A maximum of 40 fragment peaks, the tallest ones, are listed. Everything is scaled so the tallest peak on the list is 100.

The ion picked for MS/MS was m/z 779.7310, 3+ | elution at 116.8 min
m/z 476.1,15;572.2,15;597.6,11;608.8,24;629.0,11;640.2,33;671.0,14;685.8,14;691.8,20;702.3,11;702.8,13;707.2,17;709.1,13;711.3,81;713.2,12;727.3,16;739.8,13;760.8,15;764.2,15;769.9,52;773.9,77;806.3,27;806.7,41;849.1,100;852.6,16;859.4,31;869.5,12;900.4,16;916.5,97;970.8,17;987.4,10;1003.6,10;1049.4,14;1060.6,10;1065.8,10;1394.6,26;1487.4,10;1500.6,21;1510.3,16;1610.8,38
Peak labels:
859.4 → y7
916.5 → y8 +G
572.2 → y10²⁺ +NI
1610.8 → y14
849.1 → y15²⁺ +S
970.8 → y17²⁺ +NE
640.2 → b6
727.3 → b7 +S
597.6 → b11²⁺
711.3 → b13²⁺ +NI
739.8 → b14²⁺ +G
702.3 → b13-H2O²⁺
806.3 → y14²⁺ or b8-H2O
773.9 → parent-H2O³⁺
Rank 1: VTPVNESPEIQNIGGDYVDYK (strong)
Modifications: none
Elemental formula: C103H157N25O37
Mass error: +23.1 ppm
Share of listed intensity explained: 56%
From protein: Cadherin domain-containing protein, DUF4347 (dnm_038860, A0A975BLU0)
Organism: Desulfonema magnum
Neutral mass: 2336.171 Da

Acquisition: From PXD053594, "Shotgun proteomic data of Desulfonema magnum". The sample analysed here came from Desulfonema magnum str. Montpellier. Conditions of this sample: material: cells; medium: malate; extract: whole-cell lysate, in-solution tryptic digest (shotgun). Enzyme: trypsin. MS used: Bruker Daltonics amaZon series. The fragment scans are low resolution (about ±0.5 m/z).